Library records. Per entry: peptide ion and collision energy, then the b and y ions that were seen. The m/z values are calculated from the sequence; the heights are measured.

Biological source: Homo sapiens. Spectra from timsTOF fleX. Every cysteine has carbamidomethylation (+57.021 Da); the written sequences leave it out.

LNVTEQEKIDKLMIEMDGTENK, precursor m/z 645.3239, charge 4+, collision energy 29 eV
518.734 999 y9²⁺
548.267 749 y5
663.294 533 y6
794.335 982 y7
818.900 999 y14²⁺
828.455 366 b14²⁺
882.947 166 y15²⁺
923.378 549 y8
1036.462 616 y9
1076.019 500 y18²⁺
1167.502 183 y10

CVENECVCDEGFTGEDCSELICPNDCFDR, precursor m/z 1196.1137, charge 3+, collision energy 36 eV
437.214 666 y3
597.245 519 y4
632.234 372 b5
655.287 490 y10²⁺
719.808 206 y11²⁺
792.265 137 b6
826.315 255 y6
891.333 313 b7
900.853 539 y14²⁺
923.368 480 y7
993.885 480 y16²⁺
1044.409 999 y17²⁺
1051.364 646 b8
1083.398 519 y8
1196.482 529 y9
1478.053 343 y24²⁺
1599.596 108 y26²⁺

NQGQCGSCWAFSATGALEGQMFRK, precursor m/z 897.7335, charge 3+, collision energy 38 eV
428.189 601 b4
504.768 838 y8²⁺
588.219 269 b5
619.322 601 y11²⁺
654.840 999 y12²⁺
698.356 827 y13²⁺
709.381 408 y5
766.403 537 y6
771.890 859 y14²⁺
892.304 505 b8
895.445 107 y7
900.448 247 y16²⁺
980.464 924 y17²⁺
1008.530 236 y8
1023.980 978 y18²⁺
1052.491 193 y19²⁺
1078.383 569 b9
1132.506 612 y20²⁺
1136.588 440 y10
1149.420 440 b10
1196.535 580 y21²⁺
1225.046 634 y22²⁺
1273.044 537 b23²⁺
1308.673 204 y12
1454.558 440 b13
1542.773 97 y14

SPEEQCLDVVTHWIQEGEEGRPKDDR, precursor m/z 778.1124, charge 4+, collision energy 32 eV
486.746 753 y8²⁺
571.236 688 b5
579.779 661 y10²⁺
630.321 610 y5
698.314 480 b12²⁺
708.329 779 y12²⁺
764.871 947 y13²⁺
926.440 726 y15²⁺
959.378 636 b8
976.446 999 b16²⁺
976.964 350 y16²⁺
1158.550 311 y10
1270.103 675 y21²⁺

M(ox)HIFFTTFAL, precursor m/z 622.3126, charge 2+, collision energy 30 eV
545.254 489 b4
692.323 554 b5
793.370 445 b6
894.418 706 b7
1041.486 206 b8
1112.523 999 b9

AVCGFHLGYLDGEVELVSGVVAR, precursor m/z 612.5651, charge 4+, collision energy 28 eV
294.677 591 y6²⁺
331.143 210 b3
345.224 236 y3
444.293 306 y4
501.314 730 y5
535.233 322 b5
559.776 328 b10²⁺
588.346 999 y6
617.290 285 b11²⁺
645.800 451 b12²⁺
672.292 48 b6
687.415 505 y7
710.322 354 b13²⁺
759.856 408 b14²⁺
800.499 188 y8
824.377 494 b15²⁺
842.398 258 b8
880.919 435 b16²⁺
888.481 242 y17²⁺
929.541 124 y9
1005.461 199 b9
1028.610 220 y10
1118.545 247 b10
1233.572 145 b11
1419.636 107 b13